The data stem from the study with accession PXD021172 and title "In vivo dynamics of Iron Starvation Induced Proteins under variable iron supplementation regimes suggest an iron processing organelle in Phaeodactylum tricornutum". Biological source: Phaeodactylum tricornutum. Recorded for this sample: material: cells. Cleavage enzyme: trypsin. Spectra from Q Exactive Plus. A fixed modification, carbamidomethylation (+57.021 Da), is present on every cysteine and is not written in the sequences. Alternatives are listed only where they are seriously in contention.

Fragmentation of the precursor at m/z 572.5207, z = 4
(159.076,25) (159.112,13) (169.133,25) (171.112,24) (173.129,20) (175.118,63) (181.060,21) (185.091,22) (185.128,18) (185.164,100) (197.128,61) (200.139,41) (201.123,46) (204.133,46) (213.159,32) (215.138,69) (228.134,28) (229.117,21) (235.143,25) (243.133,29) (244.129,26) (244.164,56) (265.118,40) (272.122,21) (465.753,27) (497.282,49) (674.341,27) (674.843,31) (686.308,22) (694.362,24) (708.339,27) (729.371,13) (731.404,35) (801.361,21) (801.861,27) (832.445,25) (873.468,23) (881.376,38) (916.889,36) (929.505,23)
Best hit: IVELACGEHYTLCRDEHGK (high, 90%)
Formula: C96H151N29O32S2
Monoisotopic mass: 2286.0521 Da
Precursor error: +0.7 ppm
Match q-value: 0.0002
Protein: RCC1-like domain-containing protein (PTTT1_LOCUS22783, A0A8J9T5N1)
Taxon: Phaeodactylum tricornutum
Order not shown by the fragments: I1-V2, E3-L4, G7-E8, H9-H17, G18-K19
Explained peaks: 185.164 -> a_2, 204.133 -> y_2, 213.159 -> b_2, 708.339 -> y_11++, 801.361 -> y_13++, 801.861 -> y_13++ iso1, 881.376 -> y_14++, 916.889 -> y_15++